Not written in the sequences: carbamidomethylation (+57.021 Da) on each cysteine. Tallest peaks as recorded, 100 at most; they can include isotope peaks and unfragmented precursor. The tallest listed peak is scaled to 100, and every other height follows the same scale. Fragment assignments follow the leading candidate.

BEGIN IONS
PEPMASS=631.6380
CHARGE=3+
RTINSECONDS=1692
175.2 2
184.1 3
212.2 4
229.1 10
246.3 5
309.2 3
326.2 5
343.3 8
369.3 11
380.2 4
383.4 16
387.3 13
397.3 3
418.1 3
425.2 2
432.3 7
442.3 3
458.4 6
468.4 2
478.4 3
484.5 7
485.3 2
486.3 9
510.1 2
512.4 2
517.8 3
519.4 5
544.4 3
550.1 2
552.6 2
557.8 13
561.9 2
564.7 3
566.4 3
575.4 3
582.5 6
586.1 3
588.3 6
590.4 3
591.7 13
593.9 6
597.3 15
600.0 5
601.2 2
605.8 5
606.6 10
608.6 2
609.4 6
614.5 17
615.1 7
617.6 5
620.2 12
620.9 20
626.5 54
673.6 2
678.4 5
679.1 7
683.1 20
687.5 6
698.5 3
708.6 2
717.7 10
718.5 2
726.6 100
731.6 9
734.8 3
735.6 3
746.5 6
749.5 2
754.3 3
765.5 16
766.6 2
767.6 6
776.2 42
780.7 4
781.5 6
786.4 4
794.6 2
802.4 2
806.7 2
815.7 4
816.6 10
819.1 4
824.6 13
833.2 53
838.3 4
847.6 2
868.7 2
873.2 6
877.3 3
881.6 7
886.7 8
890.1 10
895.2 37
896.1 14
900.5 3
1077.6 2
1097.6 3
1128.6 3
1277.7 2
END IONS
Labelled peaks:
175.2: y1 +R
478.4: y3 +FR
765.5: y6 +GTE
383.4: y6(2+)
557.8: y9(2+) +FSD
626.5: y10(2+) +H
683.1: y11(2+) +L
726.6: y12(2+) +S
776.2: y13(2+) +V
833.2: y14(2+) +N
890.1: y15(2+) +N
229.1: b2 +NN
343.3: b3 +N
442.3: b4 +V
1128.6: b10
425.2: b4-17
614.5: a6
717.7: y12-18(2+) or y12-17(2+)
766.6: y6 M+1
ID: NNNVSLHFSDGTEFRR (almost certain)
Modifications: none; Formula: C80H121N27O27; Precursor error: -0.2 ppm; Share of listed intensity explained: 46%; Cleavages seen: 10 of 15; Measured neutral mass: 1891.892 Da; Order not shown by the fragments: F8-D10, G11-E13, F14-R15

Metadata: The sample: run type: fraction series; organism: Candidatus Nanohaloarchaeum antarcticus with Halorubrum lacusprofundi (enrichment co-culture); material: cells (whole cell protein extract); extract: SDS-PAGE gel slice, in-gel trypsin digest; fraction: gel slice 95-175 kDa. The peptides result from digestion with trypsin. The mass spectrometer used for acquisition was Orbitrap Fusion Lumos. Fragments were measured at unit resolution, so match them within 0.5 m/z.